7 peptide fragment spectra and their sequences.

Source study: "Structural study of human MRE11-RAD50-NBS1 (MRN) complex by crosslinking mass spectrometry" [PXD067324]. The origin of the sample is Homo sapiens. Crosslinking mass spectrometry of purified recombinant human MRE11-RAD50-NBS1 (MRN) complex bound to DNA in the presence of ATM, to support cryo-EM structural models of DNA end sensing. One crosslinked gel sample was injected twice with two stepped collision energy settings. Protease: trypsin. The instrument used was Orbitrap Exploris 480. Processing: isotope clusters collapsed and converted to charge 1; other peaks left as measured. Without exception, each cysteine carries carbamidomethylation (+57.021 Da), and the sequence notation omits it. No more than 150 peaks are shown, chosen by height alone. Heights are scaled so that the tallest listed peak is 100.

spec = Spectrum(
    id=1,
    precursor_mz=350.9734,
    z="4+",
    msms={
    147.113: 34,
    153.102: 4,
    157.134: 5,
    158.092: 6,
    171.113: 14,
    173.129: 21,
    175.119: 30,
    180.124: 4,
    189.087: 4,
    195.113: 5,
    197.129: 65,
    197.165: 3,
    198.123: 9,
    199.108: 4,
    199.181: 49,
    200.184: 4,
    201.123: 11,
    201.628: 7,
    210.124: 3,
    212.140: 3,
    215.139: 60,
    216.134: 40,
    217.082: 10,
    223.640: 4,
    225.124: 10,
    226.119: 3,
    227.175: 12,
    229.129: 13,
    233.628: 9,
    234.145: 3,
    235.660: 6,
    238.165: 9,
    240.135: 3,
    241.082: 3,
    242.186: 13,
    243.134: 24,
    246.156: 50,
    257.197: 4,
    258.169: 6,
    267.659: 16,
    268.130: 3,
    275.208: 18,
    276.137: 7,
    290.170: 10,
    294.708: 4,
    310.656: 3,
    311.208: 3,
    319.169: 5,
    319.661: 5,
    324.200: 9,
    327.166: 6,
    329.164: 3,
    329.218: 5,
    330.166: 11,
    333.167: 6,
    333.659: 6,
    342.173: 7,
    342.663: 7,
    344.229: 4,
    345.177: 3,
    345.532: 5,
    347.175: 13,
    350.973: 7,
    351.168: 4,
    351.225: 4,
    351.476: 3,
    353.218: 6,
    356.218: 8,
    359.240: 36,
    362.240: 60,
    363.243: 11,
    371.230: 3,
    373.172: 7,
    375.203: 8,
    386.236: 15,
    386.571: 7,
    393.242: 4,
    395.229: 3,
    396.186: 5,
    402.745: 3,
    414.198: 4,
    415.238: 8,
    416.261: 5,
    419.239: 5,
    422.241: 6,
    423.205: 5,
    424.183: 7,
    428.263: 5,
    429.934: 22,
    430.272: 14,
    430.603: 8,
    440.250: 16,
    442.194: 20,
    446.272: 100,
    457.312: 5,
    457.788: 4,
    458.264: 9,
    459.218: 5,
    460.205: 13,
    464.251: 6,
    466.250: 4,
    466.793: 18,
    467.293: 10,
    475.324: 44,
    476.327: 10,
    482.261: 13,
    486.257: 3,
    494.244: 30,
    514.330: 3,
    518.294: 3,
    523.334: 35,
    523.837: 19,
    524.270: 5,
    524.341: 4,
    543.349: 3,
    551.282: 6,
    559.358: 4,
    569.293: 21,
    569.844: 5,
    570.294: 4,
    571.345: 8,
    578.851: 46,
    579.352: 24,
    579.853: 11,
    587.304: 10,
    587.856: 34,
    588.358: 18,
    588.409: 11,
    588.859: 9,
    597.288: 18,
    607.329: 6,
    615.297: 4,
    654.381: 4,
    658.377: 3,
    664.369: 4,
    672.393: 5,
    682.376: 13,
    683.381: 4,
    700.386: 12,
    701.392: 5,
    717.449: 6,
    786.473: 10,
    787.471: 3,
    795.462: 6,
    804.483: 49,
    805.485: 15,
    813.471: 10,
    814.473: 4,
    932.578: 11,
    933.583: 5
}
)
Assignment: IIELKSEILSKK
Confidence in the match: 99%
Modifications: none; Formula: C64H117N15O19; Measured neutral mass: 1399.864 Da; Residues the ladder does not order: none
Matched peaks: y1 (147.113) | y2 (275.208) | y3 (362.240) | y4 (475.324) | y4²⁺ (238.165) | y5 (588.409) | y5²⁺ (294.708) | y6 (717.449) | y7 (804.483) | y7²⁺ (402.745) | y8 (932.578) | y8²⁺ (466.793) | y9²⁺ (523.334) | y10²⁺ (587.856) | y11³⁺ (429.934) | b2 (227.175) | b3 (356.218) | b7 (813.471) | y2-H2O (257.197) | y3-H2O (344.229) | y4-H2O (457.312) | y7-H2O (786.473) | y8-H2O²⁺ (457.788) | y9-H2O²⁺ (514.330) | y10-H2O²⁺ (578.851) | b7-H2O (795.462) | a2 (199.181) | prec⁴⁺ (350.973) | LKS-H2O internal (311.208) | KSE-H2O internal (327.166) | LKS internal (329.218) | SEI internal (330.166) | KSE internal (345.177) | ELK-H2O internal (353.218) | ELK internal (371.230) | ELKS internal (458.264) | a2 13C (200.184) | prec⁴⁺ 13C (351.225) | prec⁴⁺ 13C2 (351.476) | y3 13C (363.243) | y11³⁺ 13C (430.272) | y11³⁺ 13C2 (430.603) | y8²⁺ 13C (467.293) | y4 13C (476.327) | y9²⁺ 13C (523.837) | y9²⁺ 13C2 (524.341) | y10-H2O²⁺ 13C (579.352) | y10-H2O²⁺ 13C2 (579.853) | y10²⁺ 13C (588.358) | y10²⁺ 13C2 (588.859) | y7-H2O 13C (787.471) | y7 13C (805.485) | b7 13C (814.473) | y8 13C (933.583)

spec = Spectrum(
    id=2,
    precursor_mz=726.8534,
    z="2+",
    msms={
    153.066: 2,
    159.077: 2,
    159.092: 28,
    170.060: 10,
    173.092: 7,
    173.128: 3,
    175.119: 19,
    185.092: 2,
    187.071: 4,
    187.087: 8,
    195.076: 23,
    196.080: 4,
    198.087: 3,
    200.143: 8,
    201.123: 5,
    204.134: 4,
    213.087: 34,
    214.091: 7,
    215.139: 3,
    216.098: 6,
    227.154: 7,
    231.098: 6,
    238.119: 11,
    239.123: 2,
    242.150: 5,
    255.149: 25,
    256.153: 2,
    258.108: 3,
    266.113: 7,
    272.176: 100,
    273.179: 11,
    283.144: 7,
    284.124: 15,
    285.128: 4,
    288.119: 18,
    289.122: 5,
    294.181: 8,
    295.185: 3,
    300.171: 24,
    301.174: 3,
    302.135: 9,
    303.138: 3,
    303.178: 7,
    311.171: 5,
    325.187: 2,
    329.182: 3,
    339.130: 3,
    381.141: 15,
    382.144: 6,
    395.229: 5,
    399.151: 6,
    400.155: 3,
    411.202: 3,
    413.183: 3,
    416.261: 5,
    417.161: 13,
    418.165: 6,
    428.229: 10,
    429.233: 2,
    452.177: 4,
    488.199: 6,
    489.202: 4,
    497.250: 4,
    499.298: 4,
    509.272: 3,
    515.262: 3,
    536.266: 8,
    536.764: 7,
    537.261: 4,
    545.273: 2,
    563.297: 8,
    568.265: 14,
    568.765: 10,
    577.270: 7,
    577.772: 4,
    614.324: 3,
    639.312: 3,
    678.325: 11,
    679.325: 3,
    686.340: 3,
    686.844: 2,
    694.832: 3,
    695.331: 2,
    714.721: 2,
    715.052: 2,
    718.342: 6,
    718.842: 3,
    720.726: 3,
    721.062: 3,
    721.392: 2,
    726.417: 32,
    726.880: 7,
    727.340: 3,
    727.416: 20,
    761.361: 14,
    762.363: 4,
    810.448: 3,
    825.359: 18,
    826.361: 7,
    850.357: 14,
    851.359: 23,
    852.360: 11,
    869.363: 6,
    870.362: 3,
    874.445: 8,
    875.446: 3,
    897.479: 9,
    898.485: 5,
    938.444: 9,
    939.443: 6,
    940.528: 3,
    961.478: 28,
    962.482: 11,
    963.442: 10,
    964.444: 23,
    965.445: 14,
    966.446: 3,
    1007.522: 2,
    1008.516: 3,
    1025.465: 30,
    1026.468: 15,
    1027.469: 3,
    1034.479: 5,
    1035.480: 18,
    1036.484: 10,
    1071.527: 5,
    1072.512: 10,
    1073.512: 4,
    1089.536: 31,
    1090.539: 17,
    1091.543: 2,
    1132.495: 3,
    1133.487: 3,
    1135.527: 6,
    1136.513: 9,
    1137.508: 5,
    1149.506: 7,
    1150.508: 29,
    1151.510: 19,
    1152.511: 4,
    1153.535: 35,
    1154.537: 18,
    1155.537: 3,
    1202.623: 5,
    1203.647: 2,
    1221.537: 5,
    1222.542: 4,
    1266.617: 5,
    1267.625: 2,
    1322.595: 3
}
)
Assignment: WIQSIM(+15.99)DM(+15.99)LQR
Confidence in the match: 99%
Modifications: oxidation on M6 and oxidation on M8; Formula: C62H101N17O19S2; Measured neutral mass: 1451.692 Da; Residues the ladder does not order: none
Matched peaks: y1 (175.119) | y2 (303.178) | y3 (416.261) | y4 (563.297) | y5 (678.325) | y6 (825.359) | y6²⁺ (413.183) | y7 (938.444) | y9 (1153.535) | y9²⁺ (577.270) | y10 (1266.617) | b2 (300.171) | b3 (428.229) | b4 (515.262) | y4-CH4SO (499.298) | y5-CH4SO (614.324) | y6-CH4SO (761.361) | y7-CH4SO (874.445) | y8-CH4SO (961.478) | y9-CH4SO (1089.536) | y9-H2O (1135.527) | y9-NH3 (1136.513) | y9-CH4SO²⁺ (545.273) | y9-H2O²⁺ (568.265) | y10-CH4SO (1202.623) | b3-NH3 (411.202) | b4-H2O (497.250) | a2 (272.176) | prec-NH3²⁺ (718.342) | SI-CO internal (173.128) | QS-H2O internal (198.087) | SI internal (201.123) | QS internal (216.098) | IQ internal (242.150) | IQS-H2O internal (311.171) | IQS internal (329.182) | immonium W (159.092) | a2 13C (273.179) | b2 13C (301.174) | b3 13C (429.233) | y9-H2O²⁺ 13C (568.765) | y9²⁺ 13C (577.772) | y5 13C (679.325) | prec-NH3²⁺ 13C (718.842) | y6-CH4SO 13C (762.363) | y6 13C (826.361) | y7-CH4SO 13C (875.446) | y7 13C (939.443) | y8-CH4SO 13C (962.482) | y9-CH4SO 13C (1090.539) | y9-CH4SO 13C2 (1091.543) | y9-NH3 13C (1137.508) | y9 13C (1154.537) | y9 13C2 (1155.537) | y10 13C (1267.625)

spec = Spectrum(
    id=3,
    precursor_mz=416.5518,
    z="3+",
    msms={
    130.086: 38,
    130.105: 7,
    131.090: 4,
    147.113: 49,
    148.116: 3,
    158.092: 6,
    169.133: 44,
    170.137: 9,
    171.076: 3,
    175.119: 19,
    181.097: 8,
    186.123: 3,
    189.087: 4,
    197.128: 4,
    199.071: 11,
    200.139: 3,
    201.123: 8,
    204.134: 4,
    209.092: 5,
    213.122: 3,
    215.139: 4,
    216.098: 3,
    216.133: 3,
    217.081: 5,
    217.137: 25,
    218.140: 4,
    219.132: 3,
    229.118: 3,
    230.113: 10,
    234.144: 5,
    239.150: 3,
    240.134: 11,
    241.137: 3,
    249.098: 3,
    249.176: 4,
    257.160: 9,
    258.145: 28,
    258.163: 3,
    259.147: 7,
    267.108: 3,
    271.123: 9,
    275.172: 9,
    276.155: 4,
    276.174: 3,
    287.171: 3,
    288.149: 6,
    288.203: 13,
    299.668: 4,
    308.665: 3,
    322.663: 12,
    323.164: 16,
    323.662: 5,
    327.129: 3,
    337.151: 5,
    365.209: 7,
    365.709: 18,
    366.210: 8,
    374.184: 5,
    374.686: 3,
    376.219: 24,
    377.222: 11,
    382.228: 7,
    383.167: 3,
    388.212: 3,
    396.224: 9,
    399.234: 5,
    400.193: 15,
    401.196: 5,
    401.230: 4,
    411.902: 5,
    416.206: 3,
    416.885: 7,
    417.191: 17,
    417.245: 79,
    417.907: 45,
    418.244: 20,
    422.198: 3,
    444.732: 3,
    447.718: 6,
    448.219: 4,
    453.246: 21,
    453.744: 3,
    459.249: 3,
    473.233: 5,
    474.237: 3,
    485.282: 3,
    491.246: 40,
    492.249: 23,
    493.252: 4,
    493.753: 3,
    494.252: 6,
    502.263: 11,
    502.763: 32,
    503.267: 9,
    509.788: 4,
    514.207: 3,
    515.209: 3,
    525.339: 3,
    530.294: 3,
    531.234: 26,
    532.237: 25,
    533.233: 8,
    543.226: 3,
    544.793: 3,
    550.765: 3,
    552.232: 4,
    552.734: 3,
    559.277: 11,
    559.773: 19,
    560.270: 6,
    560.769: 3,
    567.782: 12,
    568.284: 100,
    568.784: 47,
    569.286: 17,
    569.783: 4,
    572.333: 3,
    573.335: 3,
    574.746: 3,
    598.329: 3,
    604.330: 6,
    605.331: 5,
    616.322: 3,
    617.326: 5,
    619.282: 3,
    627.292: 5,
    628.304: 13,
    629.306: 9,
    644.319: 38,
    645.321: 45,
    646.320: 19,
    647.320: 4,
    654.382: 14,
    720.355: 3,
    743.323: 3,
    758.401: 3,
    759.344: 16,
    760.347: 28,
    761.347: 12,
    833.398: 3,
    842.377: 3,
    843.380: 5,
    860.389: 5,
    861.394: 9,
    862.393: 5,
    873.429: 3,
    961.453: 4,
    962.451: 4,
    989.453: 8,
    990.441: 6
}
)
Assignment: LMRQDIDTQK
Confidence in the match: 99%
Modifications: none; Formula: C51H90N16O18S; Measured neutral mass: 1246.634 Da; Residues the ladder does not order: Q4-D5
Matched peaks: y1 (147.113) | y2 (275.172) | y3 (376.219) | y4 (491.246) | y5 (604.330) | y8²⁺ (502.263) | y9²⁺ (567.782) | b3 (401.230) | b5 (644.319) | b5²⁺ (322.663) | y1-NH3 (130.086) | y2-H2O (257.160) | y2-NH3 (258.145) | y4-H2O (473.233) | b5-NH3 (627.292) | a2 (217.137) | a5 (616.322) | RQD internal (400.193) | MRQ internal (416.206) | MRQD internal (531.234) | y1-NH3 13C (131.090) | y1 13C (148.116) | a2 13C (218.140) | y2-H2O 13C (258.163) | y2-NH3 13C (259.147) | y2 13C (276.174) | y3 13C (377.222) | RQD internal 13C (401.196) | y4-H2O 13C (474.237) | y4 13C (492.249) | y4 13C2 (493.252) | y5 13C (605.331)

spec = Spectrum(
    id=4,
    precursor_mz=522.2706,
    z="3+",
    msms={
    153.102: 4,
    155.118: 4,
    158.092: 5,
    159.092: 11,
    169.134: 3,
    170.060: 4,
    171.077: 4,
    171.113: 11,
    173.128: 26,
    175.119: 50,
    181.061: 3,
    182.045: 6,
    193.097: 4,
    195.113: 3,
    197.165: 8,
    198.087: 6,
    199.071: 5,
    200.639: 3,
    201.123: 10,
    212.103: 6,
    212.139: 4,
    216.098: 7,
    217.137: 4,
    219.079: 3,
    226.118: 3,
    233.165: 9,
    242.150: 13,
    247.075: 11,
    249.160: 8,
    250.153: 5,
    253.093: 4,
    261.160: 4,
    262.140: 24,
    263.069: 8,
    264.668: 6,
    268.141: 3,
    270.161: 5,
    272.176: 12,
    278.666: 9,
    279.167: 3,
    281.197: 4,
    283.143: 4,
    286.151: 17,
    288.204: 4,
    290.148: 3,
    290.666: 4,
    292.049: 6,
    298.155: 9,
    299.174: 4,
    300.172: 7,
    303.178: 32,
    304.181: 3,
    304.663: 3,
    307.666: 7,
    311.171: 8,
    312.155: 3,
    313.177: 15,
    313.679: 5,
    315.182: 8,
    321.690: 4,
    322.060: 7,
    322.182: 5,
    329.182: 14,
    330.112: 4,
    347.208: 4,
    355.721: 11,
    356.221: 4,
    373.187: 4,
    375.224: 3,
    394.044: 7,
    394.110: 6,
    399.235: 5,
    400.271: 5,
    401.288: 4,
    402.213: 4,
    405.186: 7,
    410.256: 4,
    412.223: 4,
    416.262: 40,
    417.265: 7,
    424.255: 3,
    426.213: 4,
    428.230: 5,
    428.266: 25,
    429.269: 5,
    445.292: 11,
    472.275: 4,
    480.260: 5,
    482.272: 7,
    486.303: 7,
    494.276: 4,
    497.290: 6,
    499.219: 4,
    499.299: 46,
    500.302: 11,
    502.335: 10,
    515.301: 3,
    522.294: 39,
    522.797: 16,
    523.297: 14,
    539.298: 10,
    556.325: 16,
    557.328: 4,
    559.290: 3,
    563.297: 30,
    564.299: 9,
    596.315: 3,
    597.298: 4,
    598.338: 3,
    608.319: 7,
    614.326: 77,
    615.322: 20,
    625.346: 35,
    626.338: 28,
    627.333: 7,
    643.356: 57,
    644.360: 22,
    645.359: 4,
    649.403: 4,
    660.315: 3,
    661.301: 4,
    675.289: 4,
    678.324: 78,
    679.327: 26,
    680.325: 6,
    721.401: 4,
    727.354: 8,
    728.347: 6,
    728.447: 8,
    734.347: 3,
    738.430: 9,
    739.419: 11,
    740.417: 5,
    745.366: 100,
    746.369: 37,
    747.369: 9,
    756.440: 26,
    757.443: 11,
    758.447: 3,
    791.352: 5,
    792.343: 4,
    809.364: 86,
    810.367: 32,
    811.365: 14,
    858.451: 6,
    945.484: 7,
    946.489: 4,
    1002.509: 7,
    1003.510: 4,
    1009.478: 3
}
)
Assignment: KWIQSIMDM(+15.99)LQR
Confidence in the match: 99%
Modifications: oxidation on M9; Formula: C68H113N19O19S2; Measured neutral mass: 1563.790 Da; Residues the ladder does not order: K1-W2
Matched peaks: y1 (175.119) | y2 (303.178) | y3 (416.262) | y4 (563.297) | y5 (678.324) | y6 (809.364) | y6²⁺ (405.186) | y8 (1009.478) | b2 (315.182) | b2²⁺ (158.092) | b3 (428.266) | b4 (556.325) | b4²⁺ (278.666) | b5 (643.356) | b5²⁺ (322.182) | b6 (756.440) | b8 (1002.509) | y2-NH3 (286.151) | y3-NH3 (399.235) | y4-CH4SO (499.299) | y5-CH4SO (614.326) | y5-H2O (660.315) | y5-NH3 (661.301) | y6-CH4SO (745.366) | y6-H2O (791.352) | y6-NH3 (792.343) | y6-CH4SO²⁺ (373.187) | y7-CH4SO (858.451) | y8-CH4SO (945.484) | b2-NH3 (298.155) | b3-H2O (410.256) | b4-NH3 (539.298) | b5-H2O (625.346) | b5-H2O²⁺ (313.177) | b6-H2O (738.430) | b6-NH3 (739.419) | a3 (400.271) | a6 (728.447) | SI-CO internal (173.128) | QS-H2O internal (198.087) | SI internal (201.123) | QS internal (216.098) | MD-CO internal (219.079) | IQ internal (242.150) | MD internal (247.075) | DM(+15.99) internal (263.069) | WI-CO internal (272.176) | WI internal (300.172) | IQS-H2O internal (311.171) | IQS internal (329.182) | MDM(+15.99) internal (394.110) | WIQ internal (428.230) | immonium W (159.092) | b4²⁺ 13C (279.167) | y2 13C (304.181) | b5-H2O²⁺ 13C (313.679) | y3 13C (417.265) | b3 13C (429.269) | y4-CH4SO 13C (500.302) | b4 13C (557.328) | y4 13C (564.299) | b5 13C (644.360) | b5 13C2 (645.359) | y5 13C (679.327) | y5 13C2 (680.325) | b6-NH3 13C (740.417) | y6-CH4SO 13C (746.369) | y6-CH4SO 13C2 (747.369) | b6 13C (757.443) | b6 13C2 (758.447) | y6 13C (810.367) | y6 13C2 (811.365) | y8-CH4SO 13C (946.489) | b8 13C (1003.510)

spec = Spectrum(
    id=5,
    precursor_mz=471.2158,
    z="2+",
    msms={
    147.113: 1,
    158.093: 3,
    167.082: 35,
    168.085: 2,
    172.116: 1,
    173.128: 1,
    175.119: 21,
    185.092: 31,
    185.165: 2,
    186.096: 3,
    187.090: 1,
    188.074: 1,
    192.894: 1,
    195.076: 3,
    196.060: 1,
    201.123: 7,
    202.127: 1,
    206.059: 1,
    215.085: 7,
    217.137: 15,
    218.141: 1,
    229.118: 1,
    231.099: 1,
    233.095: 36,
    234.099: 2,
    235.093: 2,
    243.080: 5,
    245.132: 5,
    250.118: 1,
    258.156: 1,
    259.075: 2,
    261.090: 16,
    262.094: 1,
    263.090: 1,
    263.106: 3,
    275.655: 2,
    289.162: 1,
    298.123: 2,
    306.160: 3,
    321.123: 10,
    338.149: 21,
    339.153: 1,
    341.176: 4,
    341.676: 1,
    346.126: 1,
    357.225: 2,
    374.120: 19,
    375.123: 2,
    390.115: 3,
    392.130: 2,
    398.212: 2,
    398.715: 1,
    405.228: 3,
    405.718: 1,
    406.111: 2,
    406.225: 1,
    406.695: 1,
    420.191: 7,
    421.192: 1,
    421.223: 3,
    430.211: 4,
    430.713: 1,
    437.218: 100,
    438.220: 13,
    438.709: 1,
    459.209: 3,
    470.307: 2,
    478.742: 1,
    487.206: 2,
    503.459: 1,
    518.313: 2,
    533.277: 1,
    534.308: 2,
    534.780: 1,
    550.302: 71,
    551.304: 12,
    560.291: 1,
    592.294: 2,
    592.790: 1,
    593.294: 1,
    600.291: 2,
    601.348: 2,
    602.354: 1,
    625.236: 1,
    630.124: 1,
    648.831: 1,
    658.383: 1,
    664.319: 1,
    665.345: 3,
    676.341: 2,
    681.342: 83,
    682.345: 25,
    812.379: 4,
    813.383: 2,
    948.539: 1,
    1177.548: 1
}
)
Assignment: EMM(+15.99)IVM(+15.99)R
Confidence in the match: 98%
Modifications: oxidation on M3 and oxidation on M6; Formula: C37H68N10O12S3; Measured neutral mass: 940.417 Da; Residues the ladder does not order: V5-M6
Matched peaks: y1 (175.119) | y3 (421.223) | y4 (534.308) | y5 (681.342) | y5²⁺ (341.176) | y6 (812.379) | y6²⁺ (406.695) | b2 (261.090) | y1-NH3 (158.093) | y2-CH4SO (258.156) | y3-CH4SO (357.225) | y4-CH4SO (470.307) | y5-NH3 (664.319) | b2-H2O (243.080) | b3-H2O (390.115) | a2 (233.095) | a2 13C (234.099) | b2 13C (262.094) | y5²⁺ 13C (341.676) | y5 13C (682.345) | y6 13C (813.383)

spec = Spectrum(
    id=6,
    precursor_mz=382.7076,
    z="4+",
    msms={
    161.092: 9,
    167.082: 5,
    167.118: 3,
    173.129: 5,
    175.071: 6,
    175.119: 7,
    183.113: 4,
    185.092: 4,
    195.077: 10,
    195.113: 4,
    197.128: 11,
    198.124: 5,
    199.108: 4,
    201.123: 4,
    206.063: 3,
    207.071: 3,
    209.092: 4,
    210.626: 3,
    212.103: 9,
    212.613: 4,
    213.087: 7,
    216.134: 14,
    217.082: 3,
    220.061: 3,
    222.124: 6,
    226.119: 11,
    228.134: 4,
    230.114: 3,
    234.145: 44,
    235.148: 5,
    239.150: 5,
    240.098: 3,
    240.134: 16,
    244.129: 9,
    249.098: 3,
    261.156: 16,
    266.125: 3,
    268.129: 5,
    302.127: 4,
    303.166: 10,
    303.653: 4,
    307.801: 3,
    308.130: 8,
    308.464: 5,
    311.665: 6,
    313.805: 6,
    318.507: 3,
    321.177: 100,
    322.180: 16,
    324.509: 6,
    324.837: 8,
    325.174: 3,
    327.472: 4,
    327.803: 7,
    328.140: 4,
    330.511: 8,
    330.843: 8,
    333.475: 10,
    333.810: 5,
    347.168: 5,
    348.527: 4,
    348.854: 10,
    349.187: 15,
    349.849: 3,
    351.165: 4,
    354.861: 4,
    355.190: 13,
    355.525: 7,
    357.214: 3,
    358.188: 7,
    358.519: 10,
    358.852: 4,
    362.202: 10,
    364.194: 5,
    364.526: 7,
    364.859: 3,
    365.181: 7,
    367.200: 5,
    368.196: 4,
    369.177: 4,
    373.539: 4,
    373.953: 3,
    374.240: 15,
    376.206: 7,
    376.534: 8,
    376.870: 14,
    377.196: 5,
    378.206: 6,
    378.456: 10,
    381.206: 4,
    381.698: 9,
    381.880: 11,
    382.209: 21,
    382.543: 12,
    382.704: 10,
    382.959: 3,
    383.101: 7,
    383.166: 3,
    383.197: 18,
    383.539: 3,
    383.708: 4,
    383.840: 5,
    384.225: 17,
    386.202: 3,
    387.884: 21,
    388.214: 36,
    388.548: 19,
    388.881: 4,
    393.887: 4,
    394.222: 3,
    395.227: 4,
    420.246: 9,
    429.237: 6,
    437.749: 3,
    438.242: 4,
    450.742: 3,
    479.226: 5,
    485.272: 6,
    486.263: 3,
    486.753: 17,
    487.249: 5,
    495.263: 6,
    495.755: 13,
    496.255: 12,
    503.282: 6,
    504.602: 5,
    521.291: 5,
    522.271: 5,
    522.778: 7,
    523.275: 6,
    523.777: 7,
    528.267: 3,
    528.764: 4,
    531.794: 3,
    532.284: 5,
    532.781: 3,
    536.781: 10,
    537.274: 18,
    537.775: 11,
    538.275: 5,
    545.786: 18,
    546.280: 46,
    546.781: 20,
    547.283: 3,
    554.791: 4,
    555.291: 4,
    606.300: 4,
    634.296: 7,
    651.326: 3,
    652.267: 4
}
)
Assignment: QEKQHKLDTVSSK
Confidence in the match: 90%
Modifications: none; Formula: C64H110N20O23; Measured neutral mass: 1526.801 Da; Residues the ladder does not order: Q1-K3, Q4-H5, K6-D8, S12-K13
Matched peaks: y2 (234.145) | y3 (321.177) | y3²⁺ (161.092) | y4 (420.246) | y4²⁺ (210.626) | y5 (521.291) | b3 (386.202) | b5 (651.326) | b9²⁺ (554.791) | y2-H2O (216.134) | y3-H2O (303.166) | y5-H2O (503.282) | b2-H2O (240.098) | b3-H2O (368.196) | b3-NH3 (369.177) | b3-NH3²⁺ (185.092) | b5-NH3 (634.296) | b7-H2O²⁺ (437.749) | b7-NH3²⁺ (438.242) | b8-H2O²⁺ (495.263) | b8-NH3²⁺ (495.755) | b9-H2O²⁺ (545.786) | b9-NH3²⁺ (546.280) | a2 (230.114) | prec-H2O⁴⁺ (378.206) | prec-NH3⁴⁺ (378.456) | KLD internal (357.214) | KQH internal (394.222) | LDTV internal (429.237) | y2 13C (235.148) | y3 13C (322.180) | b8-NH3²⁺ 13C (496.255) | b9-NH3²⁺ 13C (546.781) | b9-NH3²⁺ 13C2 (547.283) | b9²⁺ 13C (555.291)

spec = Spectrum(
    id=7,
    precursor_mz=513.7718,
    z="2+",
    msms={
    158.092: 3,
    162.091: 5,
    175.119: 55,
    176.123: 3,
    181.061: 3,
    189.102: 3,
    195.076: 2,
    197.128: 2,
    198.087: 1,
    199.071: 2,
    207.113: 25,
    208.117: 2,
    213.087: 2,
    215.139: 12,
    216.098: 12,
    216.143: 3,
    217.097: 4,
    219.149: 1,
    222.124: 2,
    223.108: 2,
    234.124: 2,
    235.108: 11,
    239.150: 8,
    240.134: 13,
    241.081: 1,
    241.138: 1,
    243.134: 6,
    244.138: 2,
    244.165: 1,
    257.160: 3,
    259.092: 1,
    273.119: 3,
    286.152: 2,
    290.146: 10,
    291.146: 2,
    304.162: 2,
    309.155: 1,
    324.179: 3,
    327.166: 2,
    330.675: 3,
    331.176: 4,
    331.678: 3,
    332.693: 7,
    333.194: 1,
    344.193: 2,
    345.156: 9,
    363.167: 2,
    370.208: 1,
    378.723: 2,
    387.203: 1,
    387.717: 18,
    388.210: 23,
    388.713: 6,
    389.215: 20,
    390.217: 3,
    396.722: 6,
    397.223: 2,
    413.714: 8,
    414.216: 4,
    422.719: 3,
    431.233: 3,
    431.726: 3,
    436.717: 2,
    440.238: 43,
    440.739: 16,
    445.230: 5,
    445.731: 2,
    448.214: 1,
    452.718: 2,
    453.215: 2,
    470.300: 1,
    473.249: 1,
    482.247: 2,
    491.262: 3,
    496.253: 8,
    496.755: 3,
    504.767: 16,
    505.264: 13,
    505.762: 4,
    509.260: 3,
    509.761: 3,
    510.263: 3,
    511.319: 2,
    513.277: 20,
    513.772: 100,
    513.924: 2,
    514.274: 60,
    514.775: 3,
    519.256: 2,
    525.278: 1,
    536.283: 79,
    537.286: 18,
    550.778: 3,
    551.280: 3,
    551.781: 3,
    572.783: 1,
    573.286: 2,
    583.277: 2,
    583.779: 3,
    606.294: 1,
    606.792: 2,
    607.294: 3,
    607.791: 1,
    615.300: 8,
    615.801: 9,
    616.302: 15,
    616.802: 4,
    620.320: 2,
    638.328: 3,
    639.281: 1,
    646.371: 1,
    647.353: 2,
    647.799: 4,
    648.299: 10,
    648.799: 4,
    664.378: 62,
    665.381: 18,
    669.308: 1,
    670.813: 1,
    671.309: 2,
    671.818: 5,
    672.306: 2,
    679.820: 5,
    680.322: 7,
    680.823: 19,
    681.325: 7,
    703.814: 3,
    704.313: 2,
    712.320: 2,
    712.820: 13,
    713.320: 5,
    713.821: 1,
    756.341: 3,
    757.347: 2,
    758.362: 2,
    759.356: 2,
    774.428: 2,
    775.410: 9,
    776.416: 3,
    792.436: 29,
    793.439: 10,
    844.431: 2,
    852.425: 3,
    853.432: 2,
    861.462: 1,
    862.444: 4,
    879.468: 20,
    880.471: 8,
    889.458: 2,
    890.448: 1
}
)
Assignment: FSQKFVDR
Confidence in the match: 99%
Modifications: none; Formula: C47H71N13O13; Measured neutral mass: 1025.529 Da; Residues the ladder does not order: none
Matched peaks: y1 (175.119) | y2 (290.146) | y4 (536.283) | y5 (664.378) | y5²⁺ (332.693) | y6 (792.436) | y6²⁺ (396.722) | y7 (879.468) | y7²⁺ (440.238) | b2 (235.108) | b3 (363.167) | b4 (491.262) | b5 (638.328) | b7 (852.425) | y1-NH3 (158.092) | y2-NH3 (273.119) | y4-NH3 (519.256) | y5-H2O (646.371) | y5-NH3 (647.353) | y5-NH3²⁺ (324.179) | y6-H2O (774.428) | y6-NH3 (775.410) | y6-H2O²⁺ (387.717) | y6-NH3²⁺ (388.210) | y7-H2O (861.462) | y7-NH3 (862.444) | y7-H2O²⁺ (431.233) | y7-NH3²⁺ (431.726) | b2-H2O (217.097) | b3-H2O (345.156) | b4-H2O (473.249) | b5-H2O (620.320) | a2 (207.113) | prec-H2O²⁺ (504.767) | prec²⁺ (513.772) | SQ-H2O internal (198.087) | SQ internal (216.098) | QK internal (257.160) | SQK internal (344.193) | y1 13C (176.123) | a2 13C (208.117) | y2 13C (291.146) | y5²⁺ 13C (333.194) | y6-NH3²⁺ 13C (388.713) | y6²⁺ 13C (397.223) | y7²⁺ 13C (440.739) | prec-H2O²⁺ 13C (505.264) | prec-H2O²⁺ 13C2 (505.762) | prec²⁺ 13C (514.274) | prec²⁺ 13C2 (514.775) | y4 13C (537.286) | y5 13C (665.381) | y6-NH3 13C (776.416) | y6 13C (793.439) | b7 13C (853.432) | y7 13C (880.471)